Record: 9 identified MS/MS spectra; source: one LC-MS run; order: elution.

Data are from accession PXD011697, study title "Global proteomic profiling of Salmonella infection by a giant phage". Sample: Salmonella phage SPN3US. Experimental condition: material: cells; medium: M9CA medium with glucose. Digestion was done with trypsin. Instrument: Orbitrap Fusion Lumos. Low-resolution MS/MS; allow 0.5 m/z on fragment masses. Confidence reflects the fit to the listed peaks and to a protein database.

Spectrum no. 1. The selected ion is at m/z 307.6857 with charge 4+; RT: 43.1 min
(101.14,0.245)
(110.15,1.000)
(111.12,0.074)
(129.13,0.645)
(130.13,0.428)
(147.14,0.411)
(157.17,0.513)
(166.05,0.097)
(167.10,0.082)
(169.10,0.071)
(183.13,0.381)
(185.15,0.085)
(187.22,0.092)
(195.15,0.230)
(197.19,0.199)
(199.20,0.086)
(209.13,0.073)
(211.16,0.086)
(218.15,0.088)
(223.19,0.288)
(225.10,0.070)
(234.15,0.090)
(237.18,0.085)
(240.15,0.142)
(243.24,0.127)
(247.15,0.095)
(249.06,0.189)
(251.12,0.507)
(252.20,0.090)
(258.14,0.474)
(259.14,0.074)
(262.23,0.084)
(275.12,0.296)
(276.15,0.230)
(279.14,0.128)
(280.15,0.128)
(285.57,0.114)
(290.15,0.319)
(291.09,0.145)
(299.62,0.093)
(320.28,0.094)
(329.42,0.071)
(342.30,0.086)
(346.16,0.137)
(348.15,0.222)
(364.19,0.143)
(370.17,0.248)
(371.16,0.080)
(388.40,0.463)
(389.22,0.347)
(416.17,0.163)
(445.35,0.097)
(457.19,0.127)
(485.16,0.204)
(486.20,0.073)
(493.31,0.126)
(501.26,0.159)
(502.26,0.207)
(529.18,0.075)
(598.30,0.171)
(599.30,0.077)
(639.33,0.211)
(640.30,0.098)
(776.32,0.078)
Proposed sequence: GALPLHHLIEK, probability 99%
Backbone bonds with an ion: 7 of 10
Fragment ions: 101.14 a2, 110.15 H immonium, 129.13 b2 or y1-H2O, 147.14 y1, 195.15 y3(2+), 225.10 b3-NH3, 258.14 y2-H2O, 276.15 y2, 320.28 y5(2+), 364.19 b7(2+), 445.35 y7(2+), 502.26 y4, 639.33 y5, 640.30 y5 M+1, 776.32 y6

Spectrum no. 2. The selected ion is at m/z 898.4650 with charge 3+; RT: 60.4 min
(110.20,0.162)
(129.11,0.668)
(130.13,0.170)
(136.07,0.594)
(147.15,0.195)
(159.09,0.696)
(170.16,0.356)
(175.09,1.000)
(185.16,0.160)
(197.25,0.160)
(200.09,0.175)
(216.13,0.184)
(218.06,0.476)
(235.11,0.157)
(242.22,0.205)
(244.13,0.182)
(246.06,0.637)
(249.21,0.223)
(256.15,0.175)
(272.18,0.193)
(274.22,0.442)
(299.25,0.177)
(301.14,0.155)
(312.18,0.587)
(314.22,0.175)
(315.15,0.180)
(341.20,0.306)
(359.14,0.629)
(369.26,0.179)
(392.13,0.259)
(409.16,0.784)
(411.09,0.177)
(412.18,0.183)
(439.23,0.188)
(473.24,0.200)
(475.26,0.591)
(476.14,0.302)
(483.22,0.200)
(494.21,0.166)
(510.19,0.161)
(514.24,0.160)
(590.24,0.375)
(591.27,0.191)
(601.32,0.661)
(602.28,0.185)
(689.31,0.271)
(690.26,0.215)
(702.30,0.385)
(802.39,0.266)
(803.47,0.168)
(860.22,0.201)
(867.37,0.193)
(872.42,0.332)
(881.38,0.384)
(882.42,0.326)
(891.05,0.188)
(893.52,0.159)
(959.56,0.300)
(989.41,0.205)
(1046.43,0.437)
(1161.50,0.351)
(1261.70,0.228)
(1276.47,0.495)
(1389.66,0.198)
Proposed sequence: KLPPDTPVAAQTSIGDNGEIVDSNVR, probability 90%
Backbone bonds with an ion: 8 of 25
Fragment ions: 170.16 b3(2+), 175.09 y1, 242.22 b2, 256.15 y2-H2O, 274.22 y2, 475.26 y4, 590.24 y5, 591.27 y5 M+1, 689.31 y6, 802.39 y7, 803.47 y7 M+1

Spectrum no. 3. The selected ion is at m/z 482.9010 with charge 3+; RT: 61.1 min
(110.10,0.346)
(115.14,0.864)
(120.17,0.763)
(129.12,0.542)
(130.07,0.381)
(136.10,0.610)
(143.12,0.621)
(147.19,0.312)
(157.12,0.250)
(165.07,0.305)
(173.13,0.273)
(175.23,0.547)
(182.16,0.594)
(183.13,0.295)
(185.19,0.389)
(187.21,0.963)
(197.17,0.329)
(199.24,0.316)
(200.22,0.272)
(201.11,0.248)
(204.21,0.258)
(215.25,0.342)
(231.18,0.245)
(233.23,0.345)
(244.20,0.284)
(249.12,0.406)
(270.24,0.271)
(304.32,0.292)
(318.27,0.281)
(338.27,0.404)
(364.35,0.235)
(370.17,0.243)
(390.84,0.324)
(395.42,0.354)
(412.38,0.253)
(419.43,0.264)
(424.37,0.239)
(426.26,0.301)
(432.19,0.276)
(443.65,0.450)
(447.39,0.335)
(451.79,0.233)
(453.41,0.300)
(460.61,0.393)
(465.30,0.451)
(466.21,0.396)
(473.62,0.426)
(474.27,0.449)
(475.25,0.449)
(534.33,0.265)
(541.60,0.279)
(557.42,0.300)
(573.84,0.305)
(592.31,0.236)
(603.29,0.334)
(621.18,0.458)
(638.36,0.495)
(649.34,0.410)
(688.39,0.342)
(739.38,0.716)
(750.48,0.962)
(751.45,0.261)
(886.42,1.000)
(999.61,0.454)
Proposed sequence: AAGTM[+15.9949]LFTYHYR, probability 99%
Backbone bonds with an ion: 10 of 11
Fragment ions: 110.10 H immonium, 115.14 a2, 120.17 F immonium, 136.10 Y immonium, 143.12 b2, 157.12 y1-H2O, 175.23 y1, 182.16 b3-H2O, 338.27 y2, 370.17 y5(2+), 443.65 y6(2+), 475.25 y3, 573.84 y8(2+), 638.36 y4, 688.39 y11(2+), 739.38 y5, 886.42 y6, 999.61 y7

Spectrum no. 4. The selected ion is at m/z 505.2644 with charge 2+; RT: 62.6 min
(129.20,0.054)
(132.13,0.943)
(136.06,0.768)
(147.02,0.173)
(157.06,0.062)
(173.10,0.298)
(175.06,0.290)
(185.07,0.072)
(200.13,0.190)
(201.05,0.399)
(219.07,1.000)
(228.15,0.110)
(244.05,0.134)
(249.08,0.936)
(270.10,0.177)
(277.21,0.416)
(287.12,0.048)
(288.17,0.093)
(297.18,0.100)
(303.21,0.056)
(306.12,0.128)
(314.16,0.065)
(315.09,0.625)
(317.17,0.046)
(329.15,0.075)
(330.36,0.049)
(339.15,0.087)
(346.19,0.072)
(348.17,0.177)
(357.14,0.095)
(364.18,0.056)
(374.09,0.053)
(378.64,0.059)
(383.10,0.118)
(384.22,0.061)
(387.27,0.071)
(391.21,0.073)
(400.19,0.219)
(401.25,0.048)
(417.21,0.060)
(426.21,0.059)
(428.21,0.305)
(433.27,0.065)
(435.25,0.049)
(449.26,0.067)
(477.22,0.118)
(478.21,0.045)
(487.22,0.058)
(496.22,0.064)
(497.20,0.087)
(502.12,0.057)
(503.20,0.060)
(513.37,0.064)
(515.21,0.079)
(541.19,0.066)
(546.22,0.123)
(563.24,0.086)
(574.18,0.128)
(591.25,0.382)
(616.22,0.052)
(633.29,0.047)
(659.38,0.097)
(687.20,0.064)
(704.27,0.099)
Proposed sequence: YLAENISSL, probability 99%
Backbone bonds with an ion: 7 of 8
Fragment ions: 132.13 y1, 219.07 y2, 249.08 a2, 277.21 b2, 288.17 y3-H2O, 306.12 y3, 348.17 b3, 449.26 a4, 477.22 b4, 478.21 b4 M+1, 515.21 y5-H2O, 563.24 a5, 574.18 b5-NH3, 591.25 b5, 704.27 b6

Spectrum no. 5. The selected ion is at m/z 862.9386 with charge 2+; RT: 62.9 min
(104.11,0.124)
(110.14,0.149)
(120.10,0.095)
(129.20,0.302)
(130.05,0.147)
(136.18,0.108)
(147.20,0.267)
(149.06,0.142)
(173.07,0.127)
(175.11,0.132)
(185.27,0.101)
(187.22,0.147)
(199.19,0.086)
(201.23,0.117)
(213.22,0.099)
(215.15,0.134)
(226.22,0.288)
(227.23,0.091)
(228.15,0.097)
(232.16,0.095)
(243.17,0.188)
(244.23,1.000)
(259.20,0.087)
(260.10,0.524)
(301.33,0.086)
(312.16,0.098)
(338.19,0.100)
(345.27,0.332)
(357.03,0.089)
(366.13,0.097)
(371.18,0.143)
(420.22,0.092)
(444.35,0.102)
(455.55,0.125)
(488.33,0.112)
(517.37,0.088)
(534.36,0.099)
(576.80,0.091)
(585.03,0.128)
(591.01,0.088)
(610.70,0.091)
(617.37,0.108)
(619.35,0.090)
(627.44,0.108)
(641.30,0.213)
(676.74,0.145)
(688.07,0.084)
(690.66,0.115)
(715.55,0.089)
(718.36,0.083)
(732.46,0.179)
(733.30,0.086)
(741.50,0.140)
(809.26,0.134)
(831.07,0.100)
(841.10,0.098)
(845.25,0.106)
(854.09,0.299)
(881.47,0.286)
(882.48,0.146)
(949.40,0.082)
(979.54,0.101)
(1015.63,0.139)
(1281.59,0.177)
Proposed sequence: MQLDEELRHEVTPK, probability 99%
Backbone bonds with an ion: 8 of 13
Fragment ions: 110.14 H immonium, 129.20 y1-H2O, 147.20 y1, 226.22 y2-H2O, 232.16 a2, 243.17 b2-NH3, 244.23 y2, 260.10 b2, 345.27 y3 or a3, 444.35 y4, 488.33 b4, 617.37 b5, 619.35 y10(2+), 718.36 a6, 854.09 parent-H2O(2+), 979.54 y8, 1015.63 b8, 1281.59 b10

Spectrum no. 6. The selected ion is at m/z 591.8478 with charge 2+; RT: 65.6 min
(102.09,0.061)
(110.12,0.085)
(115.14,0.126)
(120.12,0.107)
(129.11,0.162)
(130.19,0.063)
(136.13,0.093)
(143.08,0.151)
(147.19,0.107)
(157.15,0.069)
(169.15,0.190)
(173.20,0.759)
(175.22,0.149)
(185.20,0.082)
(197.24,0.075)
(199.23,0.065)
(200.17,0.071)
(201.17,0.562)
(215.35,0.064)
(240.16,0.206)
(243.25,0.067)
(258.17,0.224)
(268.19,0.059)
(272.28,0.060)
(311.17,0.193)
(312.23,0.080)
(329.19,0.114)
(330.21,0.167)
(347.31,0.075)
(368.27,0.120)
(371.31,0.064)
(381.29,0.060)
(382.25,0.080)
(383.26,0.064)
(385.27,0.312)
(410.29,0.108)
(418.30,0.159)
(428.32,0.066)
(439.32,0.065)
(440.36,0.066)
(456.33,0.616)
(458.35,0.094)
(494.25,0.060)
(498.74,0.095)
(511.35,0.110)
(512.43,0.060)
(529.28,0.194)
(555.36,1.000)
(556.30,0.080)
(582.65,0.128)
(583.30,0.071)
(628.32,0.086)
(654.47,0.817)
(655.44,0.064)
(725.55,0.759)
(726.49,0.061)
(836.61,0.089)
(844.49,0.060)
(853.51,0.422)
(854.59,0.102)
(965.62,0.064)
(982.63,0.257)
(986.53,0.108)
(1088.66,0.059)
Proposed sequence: SLEQAVVAPLR, probability 99%
Backbone bonds with an ion: 8 of 10
Fragment ions: 157.15 y1-H2O, 173.20 a2, 175.22 y1, 201.17 b2, 330.21 b3, 368.27 y3-NH3, 385.27 y3, 439.32 y4-NH3, 440.36 b4-H2O, 456.33 y4, 458.35 b4, 511.35 b5-H2O, 529.28 b5, 555.36 y5, 556.30 y5 M+1, 628.32 b6, 654.47 y6, 655.44 y6 M+1, 725.55 y7, 726.49 y7 M+1, 836.61 y8-NH3, 853.51 y8, 854.59 y8 M+1, 965.62 y9-NH3, 982.63 y9

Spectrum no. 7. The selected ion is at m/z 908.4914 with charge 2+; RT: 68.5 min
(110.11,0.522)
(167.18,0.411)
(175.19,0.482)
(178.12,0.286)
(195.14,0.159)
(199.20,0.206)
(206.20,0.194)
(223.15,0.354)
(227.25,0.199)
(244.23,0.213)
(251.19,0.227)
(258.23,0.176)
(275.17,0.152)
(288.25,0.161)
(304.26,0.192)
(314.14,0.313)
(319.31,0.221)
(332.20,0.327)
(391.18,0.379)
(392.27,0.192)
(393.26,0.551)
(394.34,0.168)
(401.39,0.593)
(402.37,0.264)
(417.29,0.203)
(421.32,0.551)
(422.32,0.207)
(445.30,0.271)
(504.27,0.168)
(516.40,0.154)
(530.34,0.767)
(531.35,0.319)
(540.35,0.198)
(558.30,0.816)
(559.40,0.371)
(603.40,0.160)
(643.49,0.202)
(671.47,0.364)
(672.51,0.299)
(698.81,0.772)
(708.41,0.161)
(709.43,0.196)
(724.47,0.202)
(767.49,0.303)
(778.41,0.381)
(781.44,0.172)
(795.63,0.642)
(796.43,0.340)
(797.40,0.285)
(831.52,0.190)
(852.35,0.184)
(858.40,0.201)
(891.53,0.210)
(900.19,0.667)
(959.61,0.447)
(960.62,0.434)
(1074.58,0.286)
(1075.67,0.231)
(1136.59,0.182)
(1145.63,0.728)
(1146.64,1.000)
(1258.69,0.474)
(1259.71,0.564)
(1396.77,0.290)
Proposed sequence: LIGHHIADEQVSDILR, probability 99%
Backbone bonds with an ion: 12 of 15
Fragment ions: 110.11 H immonium, 175.19 y1, 199.20 a2, 227.25 b2, 288.25 y2, 401.39 y3, 421.32 b4, 422.32 b4 M+1, 516.40 y4, 530.34 a5, 540.35 b5-H2O, 558.30 b5, 559.40 b5 M+1, 603.40 y5, 643.49 a6, 671.47 b6, 708.41 b13(2+), 724.47 b7-H2O, 795.63 y14(2+), 852.35 y15(2+), 959.61 y8, 1074.58 y9, 1075.67 y9 M+1, 1145.63 y10, 1258.69 y11

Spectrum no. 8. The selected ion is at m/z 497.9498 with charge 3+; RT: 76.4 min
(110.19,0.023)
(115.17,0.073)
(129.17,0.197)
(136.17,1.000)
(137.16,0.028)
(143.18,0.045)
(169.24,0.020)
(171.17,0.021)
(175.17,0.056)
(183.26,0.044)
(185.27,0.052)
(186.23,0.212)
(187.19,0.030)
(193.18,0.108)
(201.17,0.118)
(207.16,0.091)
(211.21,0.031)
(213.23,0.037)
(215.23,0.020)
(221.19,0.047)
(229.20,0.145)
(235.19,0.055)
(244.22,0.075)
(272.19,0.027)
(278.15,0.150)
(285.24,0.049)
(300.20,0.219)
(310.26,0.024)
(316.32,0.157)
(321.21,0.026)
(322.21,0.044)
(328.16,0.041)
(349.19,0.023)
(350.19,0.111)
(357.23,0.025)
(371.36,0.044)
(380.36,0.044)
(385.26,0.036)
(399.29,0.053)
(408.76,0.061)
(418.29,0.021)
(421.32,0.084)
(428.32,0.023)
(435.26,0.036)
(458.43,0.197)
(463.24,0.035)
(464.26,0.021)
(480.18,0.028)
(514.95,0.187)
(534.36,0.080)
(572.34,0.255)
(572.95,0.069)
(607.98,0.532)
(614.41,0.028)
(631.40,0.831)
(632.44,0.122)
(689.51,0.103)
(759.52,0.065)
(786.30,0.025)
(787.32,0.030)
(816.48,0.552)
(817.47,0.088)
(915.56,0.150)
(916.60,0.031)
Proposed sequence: GGYADLVGKPLVFR, probability 99%
Backbone bonds with an ion: 12 of 13
Fragment ions: 115.17 b2, 136.17 Y immonium, 175.17 y1, 278.15 b3, 316.32 y5(2+), 321.21 a4, 322.21 y2, 349.19 b4, 408.76 y7(2+), 421.32 y3, 458.43 y8(2+), 514.95 y9(2+), 534.36 y4, 572.34 y10(2+), 607.98 y11(2+), 614.41 y5-NH3, 631.40 y5, 632.44 y5 M+1, 689.51 y12(2+), 759.52 y6, 816.48 y7, 817.47 y7 M+1, 915.56 y8, 916.60 y8 M+1

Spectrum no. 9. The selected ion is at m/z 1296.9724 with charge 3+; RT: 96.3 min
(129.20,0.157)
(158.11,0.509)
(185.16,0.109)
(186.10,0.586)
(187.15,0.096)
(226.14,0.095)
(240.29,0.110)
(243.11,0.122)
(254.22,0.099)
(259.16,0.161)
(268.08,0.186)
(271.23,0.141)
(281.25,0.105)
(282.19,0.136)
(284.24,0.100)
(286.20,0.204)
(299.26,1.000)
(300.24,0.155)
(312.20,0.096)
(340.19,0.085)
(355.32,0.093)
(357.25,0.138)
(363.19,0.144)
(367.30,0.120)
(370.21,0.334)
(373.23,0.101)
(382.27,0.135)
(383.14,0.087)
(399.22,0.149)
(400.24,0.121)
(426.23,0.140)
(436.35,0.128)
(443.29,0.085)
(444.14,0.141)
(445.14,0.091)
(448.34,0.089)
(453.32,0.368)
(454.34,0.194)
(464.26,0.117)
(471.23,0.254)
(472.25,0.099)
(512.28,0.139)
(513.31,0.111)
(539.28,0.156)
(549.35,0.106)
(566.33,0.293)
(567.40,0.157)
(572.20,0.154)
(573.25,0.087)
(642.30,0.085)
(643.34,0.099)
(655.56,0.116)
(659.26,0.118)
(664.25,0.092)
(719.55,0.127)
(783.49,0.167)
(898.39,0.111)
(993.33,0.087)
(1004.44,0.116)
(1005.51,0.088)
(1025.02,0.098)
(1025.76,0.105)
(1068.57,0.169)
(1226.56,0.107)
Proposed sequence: NALATLAQDQEASLGDNKPADDLLNLEGLDRDM[+15.9949]AFK, probability 90%
Backbone bonds with an ion: 9 of 35
Fragment ions: 158.11 a2, 186.10 b2, 271.23 a3, 281.25 b3-H2O, 282.19 b3-NH3, 299.26 b3, 370.21 b4, 443.29 a5, 453.32 b5-H2O, 471.23 b5, 472.25 b5 M+1, 512.28 y4, 566.33 b6-H2O, 783.49 b8 or y6, 898.39 y7, 1025.02 y18(2+), 1068.57 y9, 1226.56 b12